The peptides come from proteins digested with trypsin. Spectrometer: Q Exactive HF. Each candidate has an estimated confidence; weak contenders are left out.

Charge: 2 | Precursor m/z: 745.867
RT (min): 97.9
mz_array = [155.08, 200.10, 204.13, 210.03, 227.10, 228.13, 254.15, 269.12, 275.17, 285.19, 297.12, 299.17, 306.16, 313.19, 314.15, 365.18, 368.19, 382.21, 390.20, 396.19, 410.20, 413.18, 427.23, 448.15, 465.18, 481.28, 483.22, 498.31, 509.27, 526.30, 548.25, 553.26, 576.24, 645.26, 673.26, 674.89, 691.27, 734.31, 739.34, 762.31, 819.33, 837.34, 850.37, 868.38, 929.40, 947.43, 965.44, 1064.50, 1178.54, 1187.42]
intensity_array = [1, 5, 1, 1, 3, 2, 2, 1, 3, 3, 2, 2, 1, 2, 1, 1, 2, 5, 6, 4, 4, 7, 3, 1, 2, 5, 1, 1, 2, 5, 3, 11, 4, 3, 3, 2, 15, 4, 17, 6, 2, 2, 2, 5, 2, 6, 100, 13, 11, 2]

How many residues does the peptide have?
The peptide has 14 residues.

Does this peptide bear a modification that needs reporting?
No, none to report.

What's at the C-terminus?
Lysine [K].

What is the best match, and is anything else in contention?
AGALNVPEWYDAGK [near certain]

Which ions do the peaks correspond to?
204.13,y2+
275.17,y3+
390.20,y4+
553.26,y5+
739.34,y6+
868.38,y7+
965.44,y8+
483.22,y8++
1064.50,y9+
1178.54,y10+
200.10,b3+
313.19,b4+
427.23,b5+
526.30,b6+
850.37,y7-H2O+
947.43,y8-H2O+
509.27,b6-NH3+
285.19,a4+
498.31,a6+
227.10,PE internal
228.13,LN internal
299.17,ALN internal
465.18,WYD internal
576.24,PEWY internal
691.27,PEWYD internal
762.31,PEWYDA internal